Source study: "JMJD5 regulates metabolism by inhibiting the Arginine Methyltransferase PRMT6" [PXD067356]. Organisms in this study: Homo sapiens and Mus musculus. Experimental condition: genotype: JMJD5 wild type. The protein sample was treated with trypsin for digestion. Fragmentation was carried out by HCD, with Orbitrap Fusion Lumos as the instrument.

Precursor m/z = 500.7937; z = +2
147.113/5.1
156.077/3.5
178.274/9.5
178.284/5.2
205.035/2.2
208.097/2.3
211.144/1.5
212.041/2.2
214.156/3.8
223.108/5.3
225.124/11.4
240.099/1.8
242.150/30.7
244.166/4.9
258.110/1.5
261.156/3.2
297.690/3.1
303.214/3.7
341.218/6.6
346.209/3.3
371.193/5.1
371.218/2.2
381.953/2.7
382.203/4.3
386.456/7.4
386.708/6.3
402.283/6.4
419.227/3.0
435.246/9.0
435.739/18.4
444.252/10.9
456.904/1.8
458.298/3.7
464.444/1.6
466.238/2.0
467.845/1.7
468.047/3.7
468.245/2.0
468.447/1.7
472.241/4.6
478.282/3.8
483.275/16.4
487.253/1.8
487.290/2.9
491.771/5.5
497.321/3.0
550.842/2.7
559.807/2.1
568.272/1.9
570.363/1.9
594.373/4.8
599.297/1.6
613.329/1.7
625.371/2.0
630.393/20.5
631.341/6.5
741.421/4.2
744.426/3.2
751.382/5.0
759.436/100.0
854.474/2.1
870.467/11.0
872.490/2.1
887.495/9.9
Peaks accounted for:
* 147.113 = y1
* 303.214 = y2
* 402.283 = y3
* 630.393 = y5
* 759.436 = y6
* 887.495 = y7
* 444.252 = y7^2
* 242.150 = b2
* 371.193 = b3
* 854.474 = b7
* 741.421 = y6-H2O
* 371.218 = y6-H2O^2
* 870.467 = y7-NH3
* 435.246 = y7-H2O^2
* 435.739 = y7-NH3^2
* 225.124 = b2-NH3
* 419.227 = b7-NH3^2
* 214.156 = a2
* 240.099 = int(QE-H2O)
* 258.110 = int(QE)
Top hit: LQEEVVRK
Confidence: high, 99%
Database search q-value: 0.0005; Precursor neutral mass: 999.573 Da; Stretches of unproven order: E4-V5